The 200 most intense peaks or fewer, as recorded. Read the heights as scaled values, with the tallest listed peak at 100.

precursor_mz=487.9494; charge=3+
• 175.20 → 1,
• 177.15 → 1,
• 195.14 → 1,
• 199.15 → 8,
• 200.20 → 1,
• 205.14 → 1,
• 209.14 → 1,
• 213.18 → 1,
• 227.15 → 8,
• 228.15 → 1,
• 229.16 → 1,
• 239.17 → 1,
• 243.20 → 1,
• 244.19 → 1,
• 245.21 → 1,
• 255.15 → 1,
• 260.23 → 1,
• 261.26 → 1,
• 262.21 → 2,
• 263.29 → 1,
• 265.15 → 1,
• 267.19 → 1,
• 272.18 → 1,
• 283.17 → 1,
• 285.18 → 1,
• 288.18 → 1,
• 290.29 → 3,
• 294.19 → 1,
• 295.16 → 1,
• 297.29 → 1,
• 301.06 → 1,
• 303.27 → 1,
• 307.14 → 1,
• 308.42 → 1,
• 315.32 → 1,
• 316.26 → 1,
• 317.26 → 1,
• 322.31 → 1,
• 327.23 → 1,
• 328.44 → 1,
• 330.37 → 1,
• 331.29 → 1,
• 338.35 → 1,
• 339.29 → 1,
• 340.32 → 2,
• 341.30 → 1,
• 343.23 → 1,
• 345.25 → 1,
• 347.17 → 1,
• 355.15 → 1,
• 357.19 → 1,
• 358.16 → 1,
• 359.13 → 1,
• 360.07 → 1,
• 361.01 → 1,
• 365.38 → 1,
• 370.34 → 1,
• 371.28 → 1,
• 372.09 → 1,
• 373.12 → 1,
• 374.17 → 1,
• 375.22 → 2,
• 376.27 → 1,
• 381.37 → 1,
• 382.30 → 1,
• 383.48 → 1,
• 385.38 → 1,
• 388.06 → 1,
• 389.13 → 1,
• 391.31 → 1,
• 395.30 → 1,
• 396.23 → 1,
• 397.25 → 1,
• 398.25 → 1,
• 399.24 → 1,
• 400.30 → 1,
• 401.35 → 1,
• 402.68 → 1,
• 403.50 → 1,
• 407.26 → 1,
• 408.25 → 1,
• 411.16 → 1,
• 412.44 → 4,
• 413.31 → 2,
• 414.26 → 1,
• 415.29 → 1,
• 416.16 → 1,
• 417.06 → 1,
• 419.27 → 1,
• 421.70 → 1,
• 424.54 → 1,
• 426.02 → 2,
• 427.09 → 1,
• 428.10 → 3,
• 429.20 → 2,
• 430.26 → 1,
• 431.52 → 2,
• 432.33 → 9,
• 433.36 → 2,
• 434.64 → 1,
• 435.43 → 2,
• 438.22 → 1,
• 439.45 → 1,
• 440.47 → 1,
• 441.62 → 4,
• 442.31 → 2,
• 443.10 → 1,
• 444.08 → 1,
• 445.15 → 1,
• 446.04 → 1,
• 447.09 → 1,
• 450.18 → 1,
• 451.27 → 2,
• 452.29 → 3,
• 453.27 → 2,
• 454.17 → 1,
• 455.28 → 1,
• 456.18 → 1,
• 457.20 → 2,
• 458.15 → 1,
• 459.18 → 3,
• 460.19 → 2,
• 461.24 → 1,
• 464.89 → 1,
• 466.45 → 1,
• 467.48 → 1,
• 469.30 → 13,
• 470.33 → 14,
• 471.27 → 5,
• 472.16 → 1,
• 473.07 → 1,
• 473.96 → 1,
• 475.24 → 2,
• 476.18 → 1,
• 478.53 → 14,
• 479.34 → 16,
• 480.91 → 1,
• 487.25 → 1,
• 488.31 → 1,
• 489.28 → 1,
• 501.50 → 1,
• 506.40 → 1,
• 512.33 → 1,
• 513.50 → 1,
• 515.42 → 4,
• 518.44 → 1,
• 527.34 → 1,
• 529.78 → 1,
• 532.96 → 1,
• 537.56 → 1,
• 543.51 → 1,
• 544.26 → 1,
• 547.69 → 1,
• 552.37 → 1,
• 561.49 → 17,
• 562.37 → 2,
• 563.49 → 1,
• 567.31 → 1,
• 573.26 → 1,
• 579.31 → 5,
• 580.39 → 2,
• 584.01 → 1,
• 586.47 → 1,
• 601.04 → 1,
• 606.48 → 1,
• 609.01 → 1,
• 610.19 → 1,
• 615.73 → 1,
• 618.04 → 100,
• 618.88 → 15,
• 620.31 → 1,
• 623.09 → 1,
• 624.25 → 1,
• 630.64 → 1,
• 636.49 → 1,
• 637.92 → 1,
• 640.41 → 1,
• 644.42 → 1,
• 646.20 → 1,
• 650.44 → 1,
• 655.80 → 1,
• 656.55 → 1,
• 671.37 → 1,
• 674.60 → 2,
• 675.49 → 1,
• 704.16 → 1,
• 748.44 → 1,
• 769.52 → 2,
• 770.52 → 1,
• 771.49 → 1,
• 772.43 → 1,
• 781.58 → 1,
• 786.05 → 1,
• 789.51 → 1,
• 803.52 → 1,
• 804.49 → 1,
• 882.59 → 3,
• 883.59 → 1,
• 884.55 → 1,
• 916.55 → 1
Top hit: LIIGDKEIFGISR picked at isotope +1 - 0.90
Molecular formula: C67H113N17O19
Calculated monoisotopic mass: 1459.8399 Da
Intensity explained: 40%
Cleavages seen: 6 of 12
Organism: Escherichia coli
Stretches of unproven order: G4-D5, K6-I8, G10-R13
Peak annotations:
227.15,b2
290.29,y5 2+
412.44,y11 3+
432.33,y4
433.36,y4 M+1
475.24,y8 2+
515.42,b9 2+
561.49,y10 2+
579.31,y5
580.39,y5 M+1
618.04,y11 2+
674.60,y12 2+
882.59,b8
883.59,b8 M+1

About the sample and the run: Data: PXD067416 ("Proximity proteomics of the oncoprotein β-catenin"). This one is from Homo sapiens. Sample conditions: strain: HEK293T; material: cells, streptavidin pull-down of biotinylated proteins; treatment: biotin; dose: 50 µM biotin; time: 18 h biotin labelling; medium: DMEM with 10% fetal bovine serum. The protein sample was treated with trypsin for digestion. Instrument = LTQ Orbitrap Velos; fragmentation = CID. MS2 resolution: low (0.5 m/z tolerance).